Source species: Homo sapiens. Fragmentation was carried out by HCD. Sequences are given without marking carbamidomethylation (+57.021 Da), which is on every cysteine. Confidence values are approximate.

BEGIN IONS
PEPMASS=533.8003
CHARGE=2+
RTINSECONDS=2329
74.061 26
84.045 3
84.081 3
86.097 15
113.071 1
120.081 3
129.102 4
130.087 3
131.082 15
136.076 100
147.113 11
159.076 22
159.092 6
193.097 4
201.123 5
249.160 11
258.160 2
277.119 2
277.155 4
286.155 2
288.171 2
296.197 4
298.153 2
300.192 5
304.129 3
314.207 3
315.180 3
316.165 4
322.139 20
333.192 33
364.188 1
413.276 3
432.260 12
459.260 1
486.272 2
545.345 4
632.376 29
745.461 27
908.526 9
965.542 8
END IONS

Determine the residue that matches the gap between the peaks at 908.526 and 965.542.
The interval measures 57.016 and matches glycine (G), residue mass 57.021.

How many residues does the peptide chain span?
Peptide length = 9 residues.

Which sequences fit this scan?
TGYLSIVWK
Reliability: 0.99
Alternative assignments: n/a

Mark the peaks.
a1 = 74.06, imm. K-NH3 = 84.08, imm. L/I = 86.10, y1-H2O = 129.10, y1-NH3 = 130.09, a2 = 131.08, imm. Y = 136.08, y1 = 147.11, b2 = 159.08, imm. W = 159.09, internal LS = 201.12, internal YL-CO = 249.16, internal VW-CO = 258.16, internal YL = 277.16, internal VW = 286.16, internal LSI-H2O = 296.20, internal SIV = 300.19, b3-H2O = 304.13, internal LSI = 314.21, y2-H2O = 315.18, y2-NH3 = 316.17, b3 = 322.14, y2 = 333.19, internal YLS = 364.19, internal LSIV = 413.28, y3 = 432.26, internal SIVW = 486.27, y4 = 545.35, y5 = 632.38, y6 = 745.46, y7 = 908.53, y8 = 965.54

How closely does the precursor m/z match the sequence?
Theory gives m/z 533.8002; the error is then +0.2 ppm.